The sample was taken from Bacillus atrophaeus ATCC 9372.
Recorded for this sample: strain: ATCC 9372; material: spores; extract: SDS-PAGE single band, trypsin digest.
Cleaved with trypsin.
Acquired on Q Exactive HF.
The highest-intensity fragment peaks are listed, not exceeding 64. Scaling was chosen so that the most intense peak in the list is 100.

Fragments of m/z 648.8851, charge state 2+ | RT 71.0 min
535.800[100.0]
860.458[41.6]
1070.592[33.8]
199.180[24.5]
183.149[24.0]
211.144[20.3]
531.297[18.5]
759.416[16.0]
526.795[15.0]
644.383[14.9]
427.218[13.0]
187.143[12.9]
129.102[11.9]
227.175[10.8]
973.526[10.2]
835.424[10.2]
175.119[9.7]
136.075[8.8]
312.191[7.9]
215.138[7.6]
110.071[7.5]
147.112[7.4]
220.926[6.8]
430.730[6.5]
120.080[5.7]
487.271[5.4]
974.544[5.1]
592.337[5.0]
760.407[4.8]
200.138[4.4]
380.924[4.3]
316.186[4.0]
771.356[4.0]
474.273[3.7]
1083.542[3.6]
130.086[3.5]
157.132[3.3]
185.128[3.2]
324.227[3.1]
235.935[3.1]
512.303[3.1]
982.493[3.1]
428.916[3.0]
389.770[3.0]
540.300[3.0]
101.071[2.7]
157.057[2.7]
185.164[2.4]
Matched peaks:
ion	m/z
y1	175.119
internal LP-28	183.149
internal LT-28	187.143
a2	199.180
internal LP	211.144
internal LT	215.138
b2	227.175
internal PLT	312.191
b3	324.227
internal PLTD	427.218
y9^2	430.730
y5	474.273
y10^2	487.271
y11-18^2	526.795
y6	531.297
y11^2	535.800
internal PLTDL	540.300
y12^2	592.337
y7	644.383
y8	759.416
y9	860.458
y10	973.526
y11	1070.592
Matches:
1. LLPLTDLGGGGKR: 0.99
Modifications: none; Molecular formula: C57H101N17O17; Intensity explained: 77%; Cleavages seen: 9 of 12; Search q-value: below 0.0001; From protein: ATP synthase gamma chain (atpG, A0ABN3ZGM3); Observed mass: 1295.756 Da; Order taken from the database: G9-K12